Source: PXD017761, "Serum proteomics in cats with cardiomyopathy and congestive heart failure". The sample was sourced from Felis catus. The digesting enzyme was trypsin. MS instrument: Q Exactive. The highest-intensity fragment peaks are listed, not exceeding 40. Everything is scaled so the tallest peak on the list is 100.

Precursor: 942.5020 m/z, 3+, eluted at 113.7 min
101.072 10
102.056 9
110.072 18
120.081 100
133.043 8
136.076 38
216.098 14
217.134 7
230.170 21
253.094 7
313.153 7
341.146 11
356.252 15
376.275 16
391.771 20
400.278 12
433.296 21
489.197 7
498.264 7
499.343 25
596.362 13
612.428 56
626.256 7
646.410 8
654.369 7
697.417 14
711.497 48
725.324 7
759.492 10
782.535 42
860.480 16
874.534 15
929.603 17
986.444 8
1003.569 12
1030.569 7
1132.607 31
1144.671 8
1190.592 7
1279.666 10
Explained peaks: 376.275 (y1), 433.296 (y2), 596.362 (y3), 697.417 (y4), 860.480 (y5), 1030.569 (y7), 1190.592 (y8), 499.343 (b3), 646.410 (b4), 759.492 (b5), 874.534 (b6), 1003.569 (b7), 1132.607 (b8), 1279.666 (b9), 102.056 (Imm-E), 120.081 (Imm-F), 133.043 (Imm-C(cam)), 136.076 (Imm-Y), 230.170 (intact tag)
Peptide: (+229.16)-VIGFLDEEFVVSAC(+57.02)GLYTYGK(+229.16), probability 99%
Calculated monoisotopic mass: 2824.4763 Da | Matched intensity: 53% | Cleavages seen: 14 of 20 | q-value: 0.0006